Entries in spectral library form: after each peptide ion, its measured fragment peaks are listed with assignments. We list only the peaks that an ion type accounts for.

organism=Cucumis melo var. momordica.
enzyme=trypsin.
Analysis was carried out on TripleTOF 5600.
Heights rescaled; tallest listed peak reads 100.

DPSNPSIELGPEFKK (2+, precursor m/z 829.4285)
185.0936 7 a2+
213.0875 7 b2+
396.1511 25 b4-H2O+
414.1608 14 b4+
679.8668 7 y12++
705.3915 10 y6+
818.4657 9 y7+
840.3687 6 b8+
947.5089 18 y8+
1060.6007 8 y9+
1244.6913 90 y11+
1445.7561 9 y13+
1542.8165 22 y14+
1657.8461 100 p+
Match confidence: 99%

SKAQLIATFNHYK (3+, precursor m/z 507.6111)
120.0815 78 immonium F
129.1030 100 y1-H2O+
313.1882 35 internal-AQL
415.2247 20 b4+
511.2906 37 b5-NH3+
528.3123 86 b5+
561.2820 29 y4+
641.3893 35 b6+
708.3513 22 y5+
809.3950 36 y6+
863.4147 48 y7-NH3+
880.4319 90 y7+
Match confidence: 99%